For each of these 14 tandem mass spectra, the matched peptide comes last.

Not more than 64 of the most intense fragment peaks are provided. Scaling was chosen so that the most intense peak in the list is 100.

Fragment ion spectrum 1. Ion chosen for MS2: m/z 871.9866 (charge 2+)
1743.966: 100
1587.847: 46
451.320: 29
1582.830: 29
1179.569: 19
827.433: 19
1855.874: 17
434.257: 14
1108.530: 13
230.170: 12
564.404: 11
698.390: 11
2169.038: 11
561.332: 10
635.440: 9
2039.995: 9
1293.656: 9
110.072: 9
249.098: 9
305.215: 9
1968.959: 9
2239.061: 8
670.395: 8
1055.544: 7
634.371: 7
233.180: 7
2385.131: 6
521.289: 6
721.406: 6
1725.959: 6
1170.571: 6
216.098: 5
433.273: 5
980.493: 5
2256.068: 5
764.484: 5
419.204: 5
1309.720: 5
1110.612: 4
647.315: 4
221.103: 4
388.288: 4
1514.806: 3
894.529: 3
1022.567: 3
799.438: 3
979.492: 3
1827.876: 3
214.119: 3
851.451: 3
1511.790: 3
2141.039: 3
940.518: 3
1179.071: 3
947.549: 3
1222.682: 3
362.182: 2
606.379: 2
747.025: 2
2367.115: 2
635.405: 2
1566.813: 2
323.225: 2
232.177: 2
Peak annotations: 451.320 is y1 +K(tmtpro) | 564.404 is y2 +L | 635.440 is y3 +A | 764.484 is y4 +E | 1022.567 is y6 +EE | 1222.682 is y8 +LS | 1309.720 is y9 +S | 434.257 is b1 +(tmtpro)-E | 521.289 is b2 +S | 634.371 is b3 +L | 721.406 is b4 +S | 979.492 is b6 +EE | 1108.530 is b7 +E | 1179.569 is b8 +A | 606.379 is a3 | 305.215 is intact tag
Peptide matches: {"(tmtpro)-ESLSEEEALK(tmtpro)": 0.99}

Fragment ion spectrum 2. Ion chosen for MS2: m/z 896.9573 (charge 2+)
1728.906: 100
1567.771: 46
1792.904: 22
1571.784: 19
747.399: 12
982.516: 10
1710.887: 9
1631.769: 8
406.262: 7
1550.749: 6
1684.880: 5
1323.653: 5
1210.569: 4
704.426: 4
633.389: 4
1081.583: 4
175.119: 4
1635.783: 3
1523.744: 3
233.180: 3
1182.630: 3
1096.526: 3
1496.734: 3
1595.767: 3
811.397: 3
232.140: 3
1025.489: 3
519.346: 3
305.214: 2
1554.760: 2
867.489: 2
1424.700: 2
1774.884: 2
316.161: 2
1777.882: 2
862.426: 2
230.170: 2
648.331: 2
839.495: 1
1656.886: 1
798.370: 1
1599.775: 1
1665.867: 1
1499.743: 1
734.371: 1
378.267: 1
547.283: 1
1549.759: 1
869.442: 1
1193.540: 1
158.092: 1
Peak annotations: 175.119 is y1 +R | 811.397 is y7 | 406.262 is b1 +(tmtpro)-T | 519.346 is b2 +L | 633.389 is b3 +N | 704.426 is b4 +A | 867.489 is b5 +Y | 982.516 is b6 +D | 1081.583 is b7 +V | 1182.630 is b8 +T | 158.092 is y1-17 | 547.283 is y5-64 | 648.331 is y6-64 | 747.399 is y7-64 | 862.426 is y8-64 | 1025.489 is y9-64 | 1096.526 is y10-64 | 1210.569 is y11-64 | 1323.653 is y12-64 | 378.267 is a1 | 839.495 is a5 | 1792.904 is p | 305.214 is intact tag
Peptide matches: {"(tmtpro)-TLNAYDVTSTTM(ox)R": 0.90}

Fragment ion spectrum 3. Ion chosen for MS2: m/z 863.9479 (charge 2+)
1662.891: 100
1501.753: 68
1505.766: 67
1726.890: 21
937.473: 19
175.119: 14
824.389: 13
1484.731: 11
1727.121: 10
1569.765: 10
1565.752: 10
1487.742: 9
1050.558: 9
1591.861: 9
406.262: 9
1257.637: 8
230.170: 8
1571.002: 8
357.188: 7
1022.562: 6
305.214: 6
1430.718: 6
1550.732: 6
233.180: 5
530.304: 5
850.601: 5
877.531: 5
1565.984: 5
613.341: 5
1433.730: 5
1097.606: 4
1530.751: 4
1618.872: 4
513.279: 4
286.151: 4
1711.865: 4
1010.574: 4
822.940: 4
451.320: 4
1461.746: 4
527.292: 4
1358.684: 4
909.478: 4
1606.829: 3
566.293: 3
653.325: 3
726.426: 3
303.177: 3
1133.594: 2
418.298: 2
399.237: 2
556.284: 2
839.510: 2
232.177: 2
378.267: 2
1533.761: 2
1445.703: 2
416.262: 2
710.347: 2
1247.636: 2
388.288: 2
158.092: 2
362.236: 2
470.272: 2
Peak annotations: 175.119 is y1 +R | 303.177 is y2 +Q | 416.262 is y3 +L | 530.304 is y4 +N | 406.262 is b1 +(tmtpro)-T | 566.293 is b2 +C(cam) | 653.325 is b3 +S | 710.347 is b4 +G | 824.389 is b5 +N | 937.473 is b6 +L | 1050.558 is b7 +I | 158.092 is y1-17 | 286.151 is y2-17 | 399.237 is y3-17 | 513.279 is y4-17 | 613.341 is y5-64 | 726.426 is y6-64 | 839.510 is y7-64 | 1010.574 is y9-64 | 1097.606 is y10-64 | 1257.637 is y11-64 | 1133.594 is b8-64 | 1247.636 is b9-64 | 378.267 is a1 | 909.478 is a6 | 1022.562 is a7 | 1726.890 is p | 305.214 is intact tag
Peptide matches: {"(tmtpro)-TC(cam)SGNLIM(ox)NLQR": 0.99}

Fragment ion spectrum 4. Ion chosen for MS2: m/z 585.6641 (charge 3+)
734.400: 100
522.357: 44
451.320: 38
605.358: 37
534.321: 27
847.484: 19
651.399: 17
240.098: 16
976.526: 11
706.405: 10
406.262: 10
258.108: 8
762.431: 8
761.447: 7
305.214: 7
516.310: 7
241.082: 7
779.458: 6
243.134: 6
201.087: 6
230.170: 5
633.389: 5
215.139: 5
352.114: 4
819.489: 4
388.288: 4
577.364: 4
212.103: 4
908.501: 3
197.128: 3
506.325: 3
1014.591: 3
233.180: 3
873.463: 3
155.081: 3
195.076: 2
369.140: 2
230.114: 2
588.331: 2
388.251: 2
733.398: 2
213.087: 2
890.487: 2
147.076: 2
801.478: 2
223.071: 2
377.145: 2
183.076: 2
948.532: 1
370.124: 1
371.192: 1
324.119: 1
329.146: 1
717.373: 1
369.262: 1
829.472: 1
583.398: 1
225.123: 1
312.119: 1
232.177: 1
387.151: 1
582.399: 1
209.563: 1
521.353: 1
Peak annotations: 451.320 is y1 +K(tmtpro) | 522.357 is y2 +A | 651.399 is y3 +E | 779.458 is y4 +Q | 908.501 is y5 +E | 406.262 is b1 +(tmtpro)-T | 534.321 is b2 +Q | 605.358 is b3 +A | 734.400 is b4 +E | 847.484 is b5 +I | 976.526 is b6 +E | 633.389 is y3-18 | 761.447 is y4-18 | 762.431 is y4-17 | 890.487 is y5-18 | 516.310 is b2-18 | 588.331 is b3-17 | 717.373 is b4-17 | 829.472 is b5-18 | 506.325 is a2 | 577.364 is a3 | 706.405 is a4 | 819.489 is a5 | 948.532 is a6 | 183.076 is int. AE-18 | 201.087 is int. AE | 215.139 is int. EI-28 | 225.123 is int. EI-18 | 230.114 is int. EQ-28 | 240.098 is int. EQ-18 | 243.134 is int. EI | 258.108 is int. EQ | 329.146 is int. QAE | 369.140 is int. EQE-18 | 371.192 is int. IEQ | 387.151 is int. EQE | 305.214 is intact tag
Peptide matches: {"(tmtpro)-TQAEIEQEAK(tmtpro)": 0.99}

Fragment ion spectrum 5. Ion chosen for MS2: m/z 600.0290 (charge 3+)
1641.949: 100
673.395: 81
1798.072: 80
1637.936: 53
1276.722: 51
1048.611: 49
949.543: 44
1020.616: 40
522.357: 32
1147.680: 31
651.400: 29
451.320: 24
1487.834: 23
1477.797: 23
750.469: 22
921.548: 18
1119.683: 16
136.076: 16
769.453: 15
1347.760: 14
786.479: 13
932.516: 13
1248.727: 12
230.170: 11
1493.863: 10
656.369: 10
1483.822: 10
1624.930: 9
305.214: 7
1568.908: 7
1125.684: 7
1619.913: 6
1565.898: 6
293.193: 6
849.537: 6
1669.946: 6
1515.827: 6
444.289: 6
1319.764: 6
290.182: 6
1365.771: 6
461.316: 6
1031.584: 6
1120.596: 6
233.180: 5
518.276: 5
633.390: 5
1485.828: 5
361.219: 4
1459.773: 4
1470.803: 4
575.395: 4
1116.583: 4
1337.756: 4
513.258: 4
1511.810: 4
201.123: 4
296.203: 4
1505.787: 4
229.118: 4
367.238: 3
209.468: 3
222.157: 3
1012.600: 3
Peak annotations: 451.320 is y1 +K(tmtpro) | 522.357 is y2 +A | 651.400 is y3 +E | 750.469 is y4 +V | 849.537 is y5 +V | 1012.600 is y6 +Y | 1125.684 is y7 +L | 1337.756 is y9 +PD | 461.316 is b1 +(tmtpro)-R | 673.395 is b3 +PD | 786.479 is b4 +L | 949.543 is b5 +Y | 1048.611 is b6 +V | 1147.680 is b7 +V | 1276.722 is b8 +E | 1347.760 is b9 +A | 633.390 is y3-18 | 1319.764 is y9-18 | 656.369 is b3-17 | 769.453 is b4-17 | 932.516 is b5-17 | 1031.584 is b6-17 | 921.548 is a5 | 1020.616 is a6 | 1119.683 is a7 | 1248.727 is a8 | 1798.072 is p | 201.123 is int. DL-28 | 229.118 is int. DL | 136.076 is immonium Y | 305.214 is intact tag
Peptide matches: {"(tmtpro)-RPDLYVVEAK(tmtpro)": 0.99}

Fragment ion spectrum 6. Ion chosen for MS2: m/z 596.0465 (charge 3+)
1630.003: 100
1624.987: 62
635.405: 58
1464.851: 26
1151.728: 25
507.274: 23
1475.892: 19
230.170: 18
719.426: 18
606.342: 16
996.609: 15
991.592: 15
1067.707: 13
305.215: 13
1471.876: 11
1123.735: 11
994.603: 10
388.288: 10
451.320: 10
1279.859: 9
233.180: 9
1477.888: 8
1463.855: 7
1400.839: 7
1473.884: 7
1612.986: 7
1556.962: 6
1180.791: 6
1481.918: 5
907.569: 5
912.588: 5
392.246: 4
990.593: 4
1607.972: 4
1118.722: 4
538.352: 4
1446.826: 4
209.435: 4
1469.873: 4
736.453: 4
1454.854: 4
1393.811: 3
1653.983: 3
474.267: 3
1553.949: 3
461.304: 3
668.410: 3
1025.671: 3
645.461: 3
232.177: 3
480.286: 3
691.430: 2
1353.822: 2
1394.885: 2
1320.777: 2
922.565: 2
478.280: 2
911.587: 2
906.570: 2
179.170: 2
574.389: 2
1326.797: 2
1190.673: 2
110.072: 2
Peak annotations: 451.320 is y1 +K(tmtpro) | 538.352 is y2 +S | 635.405 is y3 +P | 1067.707 is y4 +K(tmtpro) | 1180.791 is y5 +I | 1279.859 is y6 +V | 1394.885 is y7 +D | 392.246 is b1 +(tmtpro)-S | 507.274 is b2 +D | 606.342 is b3 +V | 719.426 is b4 +I | 1151.728 is b5 +K(tmtpro) | 668.410 is b7^2 +PS | 691.430 is a4 | 1123.735 is a5 | 645.461 is int. VIK(tmtpro) | 305.215 is intact tag
Peptide matches: {"(tmtpro)-SDVIK(tmtpro)PSK(tmtpro)": 0.99}

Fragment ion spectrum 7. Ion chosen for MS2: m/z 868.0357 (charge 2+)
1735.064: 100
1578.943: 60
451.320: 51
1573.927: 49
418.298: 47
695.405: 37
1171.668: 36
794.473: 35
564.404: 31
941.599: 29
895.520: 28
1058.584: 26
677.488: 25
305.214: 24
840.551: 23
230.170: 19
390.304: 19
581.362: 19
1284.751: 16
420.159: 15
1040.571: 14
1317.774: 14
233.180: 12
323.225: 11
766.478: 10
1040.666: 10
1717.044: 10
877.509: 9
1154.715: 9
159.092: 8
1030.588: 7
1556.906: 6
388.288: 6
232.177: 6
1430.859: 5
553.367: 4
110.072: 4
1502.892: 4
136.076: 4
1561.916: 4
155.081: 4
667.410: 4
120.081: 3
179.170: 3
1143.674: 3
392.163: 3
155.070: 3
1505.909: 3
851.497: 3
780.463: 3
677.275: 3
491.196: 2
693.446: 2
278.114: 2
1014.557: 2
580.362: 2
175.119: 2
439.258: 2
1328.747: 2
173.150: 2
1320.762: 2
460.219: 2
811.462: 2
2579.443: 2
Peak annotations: 451.320 is y1 +K(tmtpro) | 564.404 is y2 +L | 677.488 is y3 +L | 840.551 is y4 +Y | 941.599 is y5 +T | 1040.666 is y6 +V | 1154.715 is y7 +N | 1317.774 is y8 +Y | 418.298 is b1 +(tmtpro)-L | 581.362 is b2 +Y | 695.405 is b3 +N | 794.473 is b4 +V | 895.520 is b5 +T | 1058.584 is b6 +Y | 1171.668 is b7 +L | 1284.751 is b8 +L | 877.509 is b5-18 | 1040.571 is b6-18 | 390.304 is a1 | 553.367 is a2 | 667.410 is a3 | 766.478 is a4 | 1030.588 is a6 | 1143.674 is a7 | 1735.064 is p | 278.114 is int. YN | 136.076 is immonium Y | 305.214 is intact tag
Peptide matches: {"(tmtpro)-LYNVTYLLK(tmtpro)": 0.99}

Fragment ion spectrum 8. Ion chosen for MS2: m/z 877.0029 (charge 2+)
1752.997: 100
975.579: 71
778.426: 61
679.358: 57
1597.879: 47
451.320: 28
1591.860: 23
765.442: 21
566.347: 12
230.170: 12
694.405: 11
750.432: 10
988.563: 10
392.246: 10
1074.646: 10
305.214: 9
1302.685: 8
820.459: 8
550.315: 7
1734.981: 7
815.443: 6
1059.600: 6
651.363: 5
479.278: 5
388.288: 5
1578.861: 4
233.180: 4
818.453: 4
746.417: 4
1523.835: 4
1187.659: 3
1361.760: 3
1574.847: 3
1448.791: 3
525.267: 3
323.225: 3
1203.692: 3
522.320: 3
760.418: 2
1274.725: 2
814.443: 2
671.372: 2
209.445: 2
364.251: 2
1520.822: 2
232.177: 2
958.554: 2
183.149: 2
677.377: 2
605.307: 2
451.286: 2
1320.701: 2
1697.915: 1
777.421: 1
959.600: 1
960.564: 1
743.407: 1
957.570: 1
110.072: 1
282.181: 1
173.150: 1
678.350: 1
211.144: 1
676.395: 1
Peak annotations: 451.320 is y1 +K(tmtpro) | 566.347 is y2 +D | 694.405 is y3 +Q | 765.442 is y4 +A | 975.579 is y6 +PI | 1074.646 is y7 +V | 1203.692 is y8 +E | 1274.725 is y9 +A | 1361.760 is y10 +S | 392.246 is b1 +(tmtpro)-S | 479.278 is b2 +S | 550.315 is b3 +A | 679.358 is b4 +E | 778.426 is b5 +V | 988.563 is b7 +PI | 1059.600 is b8 +A | 1187.659 is b9 +Q | 1302.685 is b10 +D | 676.395 is y3-18 | 677.377 is y3-17 | 957.570 is y6-18 | 958.554 is y6-17 | 760.418 is b5-18 | 364.251 is a1 | 451.286 is a2 | 522.320 is a3 | 651.363 is a4 | 750.432 is a5 | 960.564 is a7 | 1752.997 is p | 183.149 is int. PI-28 | 211.144 is int. PI | 282.181 is int. PIA | 525.267 is int. PIAQD | 305.214 is intact tag
Peptide matches: {"(tmtpro)-SSAEVPIAQDK(tmtpro)": 0.99}

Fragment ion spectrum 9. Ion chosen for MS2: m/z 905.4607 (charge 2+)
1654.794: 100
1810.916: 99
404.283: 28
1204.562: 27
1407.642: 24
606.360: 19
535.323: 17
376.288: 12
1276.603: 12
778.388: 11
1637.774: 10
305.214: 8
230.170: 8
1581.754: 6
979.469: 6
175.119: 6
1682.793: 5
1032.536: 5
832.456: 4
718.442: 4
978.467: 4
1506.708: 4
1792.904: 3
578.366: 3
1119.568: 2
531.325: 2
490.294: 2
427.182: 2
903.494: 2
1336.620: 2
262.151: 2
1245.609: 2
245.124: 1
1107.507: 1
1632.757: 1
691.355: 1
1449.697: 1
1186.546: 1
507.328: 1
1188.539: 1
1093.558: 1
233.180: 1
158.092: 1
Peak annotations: 175.119 is y1 +R | 262.151 is y2 +S | 531.325 is y5 +GLV | 691.355 is y6 +C(cam) | 778.388 is y7 +S | 978.467 is y9 +AE | 1107.507 is y10 +E | 1204.562 is y11 +P | 404.283 is b1 +(tmtpro)-V | 535.323 is b2 +M | 606.360 is b3 +A | 832.456 is b5 +PE | 903.494 is b6 +A | 1032.536 is b7 +E | 1119.568 is b8 +S | 1336.620 is b10 +C(cam)G | 1449.697 is b11 +L | 158.092 is y1-17 | 245.124 is y2-17 | 1186.546 is y11-18 | 376.288 is a1 | 507.328 is a2 | 578.366 is a3 | 427.182 is int. PEAE | 305.214 is intact tag
Peptide matches: {"(tmtpro)-VMAPEAESC(cam)GLVSR": 0.99}

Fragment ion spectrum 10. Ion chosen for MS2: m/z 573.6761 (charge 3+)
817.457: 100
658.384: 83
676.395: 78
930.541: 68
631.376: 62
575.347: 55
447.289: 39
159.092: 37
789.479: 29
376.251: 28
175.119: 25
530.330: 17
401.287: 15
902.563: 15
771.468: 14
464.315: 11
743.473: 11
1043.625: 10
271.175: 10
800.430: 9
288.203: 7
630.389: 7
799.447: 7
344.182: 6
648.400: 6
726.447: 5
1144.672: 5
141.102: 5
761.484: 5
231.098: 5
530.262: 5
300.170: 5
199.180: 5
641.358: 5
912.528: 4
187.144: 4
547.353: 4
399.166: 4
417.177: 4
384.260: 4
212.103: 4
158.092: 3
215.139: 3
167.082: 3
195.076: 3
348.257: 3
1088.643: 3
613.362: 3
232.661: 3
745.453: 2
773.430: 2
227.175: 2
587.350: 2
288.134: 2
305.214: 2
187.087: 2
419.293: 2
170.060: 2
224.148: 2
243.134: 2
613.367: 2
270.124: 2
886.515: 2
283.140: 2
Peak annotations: 175.119 is y1 +R | 288.203 is y2 +I | 401.287 is y3 +L | 530.330 is y4 +E | 631.376 is y5 +T | 817.457 is y6 +W | 930.541 is y7 +L | 1043.625 is y8 +L | 1144.672 is y9 +T | 376.251 is b1 +(tmtpro)-A | 447.289 is b2 +A | 575.347 is b3 +Q | 676.395 is b4 +T | 789.479 is b5 +L | 902.563 is b6 +L | 1088.643 is b7 +W | 158.092 is y1-17 | 271.175 is y2-17 | 384.260 is y3-17 | 613.367 is y5-18 | 799.447 is y6-18 | 800.430 is y6-17 | 912.528 is y7-18 | 658.384 is b4-18 | 771.468 is b5-18 | 348.257 is a1 | 419.293 is a2 | 547.353 is a3 | 648.400 is a4 | 761.484 is a5 | 187.144 is int. TL-28 | 199.180 is int. LL-28 | 215.139 is int. TL | 227.175 is int. LL | 231.098 is int. TE | 243.134 is int. EL | 270.124 is int. WT-18 | 288.134 is int. WT | 300.170 is int. LW | 344.182 is int. TEL | 399.166 is int. WTE-18 | 417.177 is int. WTE | 530.262 is int. LWTE | 159.092 is immonium W | 305.214 is intact tag
Peptide matches: {"(tmtpro)-AAQTLLWTELIR": 0.99}

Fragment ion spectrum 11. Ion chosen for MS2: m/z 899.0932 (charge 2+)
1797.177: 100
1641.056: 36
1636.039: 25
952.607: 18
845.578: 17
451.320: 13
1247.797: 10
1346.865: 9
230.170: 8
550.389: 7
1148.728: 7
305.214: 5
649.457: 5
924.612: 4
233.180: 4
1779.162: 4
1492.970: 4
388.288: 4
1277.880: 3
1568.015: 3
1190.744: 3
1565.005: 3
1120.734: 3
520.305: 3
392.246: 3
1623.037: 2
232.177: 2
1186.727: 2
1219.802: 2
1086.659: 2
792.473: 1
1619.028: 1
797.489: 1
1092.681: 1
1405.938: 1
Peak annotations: 451.320 is y1 +K(tmtpro) | 550.389 is y2 +V | 649.457 is y3 +V | 845.578 is y5 +PV | 1277.880 is y6 +K(tmtpro) | 1405.938 is y7 +Q | 392.246 is b1 +(tmtpro)-S | 520.305 is b2 +Q | 952.607 is b3 +K(tmtpro) | 1148.728 is b5 +PV | 1247.797 is b6 +V | 1346.865 is b7 +V | 924.612 is a3 | 1120.734 is a5 | 1219.802 is a6 | 1797.177 is p | 305.214 is intact tag
Peptide matches: {"(tmtpro)-SQK(tmtpro)PVVVK(tmtpro)": 0.99}

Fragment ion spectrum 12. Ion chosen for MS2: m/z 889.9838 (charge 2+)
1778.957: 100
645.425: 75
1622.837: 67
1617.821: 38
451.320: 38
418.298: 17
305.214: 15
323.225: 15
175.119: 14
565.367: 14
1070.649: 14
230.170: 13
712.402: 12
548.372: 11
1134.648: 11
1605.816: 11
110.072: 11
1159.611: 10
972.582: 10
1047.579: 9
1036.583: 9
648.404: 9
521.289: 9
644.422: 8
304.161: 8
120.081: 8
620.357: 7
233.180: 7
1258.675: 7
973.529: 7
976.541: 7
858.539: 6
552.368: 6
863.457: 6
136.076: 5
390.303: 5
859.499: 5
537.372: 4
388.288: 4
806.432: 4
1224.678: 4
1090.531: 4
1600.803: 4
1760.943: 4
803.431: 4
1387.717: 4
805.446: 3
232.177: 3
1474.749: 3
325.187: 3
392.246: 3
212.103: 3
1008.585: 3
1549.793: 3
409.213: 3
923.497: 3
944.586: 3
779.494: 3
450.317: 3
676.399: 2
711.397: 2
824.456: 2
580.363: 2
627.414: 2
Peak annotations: 175.119 is y1 +R | 304.161 is y2 +E | 803.431 is y7 | 973.529 is y9 +GL | 1159.611 is y10 +W | 1258.675 is y11 +V | 1387.717 is y12 +E | 392.246 is b1 +(tmtpro)-S | 521.289 is b2 +E | 620.357 is b3 +V | 806.432 is b4 +W | 863.457 is b5 +G | 976.541 is b6 +L | 1047.579 is b7 +A | 1778.957 is p | 305.214 is intact tag
Peptide matches: {"(tmtpro)-SEVWGLALVSEER": 0.90}

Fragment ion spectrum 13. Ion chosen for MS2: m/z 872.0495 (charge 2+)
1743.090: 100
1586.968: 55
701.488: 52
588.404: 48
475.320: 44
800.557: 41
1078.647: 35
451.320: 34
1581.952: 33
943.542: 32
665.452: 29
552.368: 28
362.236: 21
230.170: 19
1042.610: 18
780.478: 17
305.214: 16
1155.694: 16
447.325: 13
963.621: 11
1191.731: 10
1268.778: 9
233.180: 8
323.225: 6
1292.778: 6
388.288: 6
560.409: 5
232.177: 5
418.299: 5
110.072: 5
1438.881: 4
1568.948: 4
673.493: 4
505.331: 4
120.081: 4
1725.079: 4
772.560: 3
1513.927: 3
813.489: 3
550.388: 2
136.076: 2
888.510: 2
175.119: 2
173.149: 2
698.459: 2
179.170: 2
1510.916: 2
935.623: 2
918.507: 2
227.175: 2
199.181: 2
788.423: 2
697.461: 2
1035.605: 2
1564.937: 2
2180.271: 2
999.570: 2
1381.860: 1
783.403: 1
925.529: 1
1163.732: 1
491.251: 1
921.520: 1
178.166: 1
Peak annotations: 451.320 is y1 +K(tmtpro) | 552.368 is y2 +T | 665.452 is y3 +I | 780.478 is y4 +D | 943.542 is y5 +Y | 1042.610 is y6 +V | 1155.694 is y7 +L | 1268.778 is y8 +I | 1381.860 is y9 +I | 362.236 is b1 +(tmtpro)-G | 475.320 is b2 +I | 588.404 is b3 +I | 701.488 is b4 +L | 800.557 is b5 +V | 963.621 is b6 +Y | 1078.647 is b7 +D | 1191.731 is b8 +I | 1292.778 is b9 +T | 925.529 is y5-18 | 447.325 is a2 | 560.409 is a3 | 673.493 is a4 | 772.560 is a5 | 935.623 is a6 | 1163.732 is a8 | 1743.090 is p | 199.181 is int. II-28 | 227.175 is int. II | 491.251 is int. LVYD | 136.076 is immonium Y | 305.214 is intact tag
Peptide matches: {"(tmtpro)-GIILVYDITK(tmtpro)": 0.99}

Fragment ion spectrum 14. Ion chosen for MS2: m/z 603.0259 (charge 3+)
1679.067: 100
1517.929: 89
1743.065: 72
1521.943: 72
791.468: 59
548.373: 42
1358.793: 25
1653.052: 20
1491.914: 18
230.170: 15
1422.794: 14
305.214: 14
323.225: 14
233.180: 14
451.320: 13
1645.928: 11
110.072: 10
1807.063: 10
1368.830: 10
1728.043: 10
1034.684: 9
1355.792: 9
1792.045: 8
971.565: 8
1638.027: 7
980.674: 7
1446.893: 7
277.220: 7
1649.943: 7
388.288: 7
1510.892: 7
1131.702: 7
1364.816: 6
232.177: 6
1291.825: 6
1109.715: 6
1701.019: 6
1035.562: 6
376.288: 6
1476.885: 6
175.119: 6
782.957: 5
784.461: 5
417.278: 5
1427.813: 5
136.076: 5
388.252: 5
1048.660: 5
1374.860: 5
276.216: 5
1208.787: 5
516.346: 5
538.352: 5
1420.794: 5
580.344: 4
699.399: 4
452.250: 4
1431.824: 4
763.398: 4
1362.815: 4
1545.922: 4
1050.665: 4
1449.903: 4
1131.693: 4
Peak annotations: 451.320 is y1 +K(tmtpro) | 548.373 is y2 +P | 980.674 is y3 +K(tmtpro) | 1109.715 is y4 +E | 1208.787 is y5 +V | 452.250 is b1 +(tmtpro)-M(ox) | 1291.825 is y6-64 | 763.398 is b4-64 | 1807.063 is p | 305.214 is intact tag
Peptide matches: {"(tmtpro)-M(ox)M(ox)VEK(tmtpro)PK(tmtpro)": 0.90}

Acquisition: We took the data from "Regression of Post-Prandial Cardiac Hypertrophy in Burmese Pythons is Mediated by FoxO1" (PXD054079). Sample species: Python bivittatus. Proteins were proteolysed with trypsin. The spectra were recorded on Q Exactive HF-X. Fragment peaks have been charge-reduced to 1+ wherever their charge could be determined.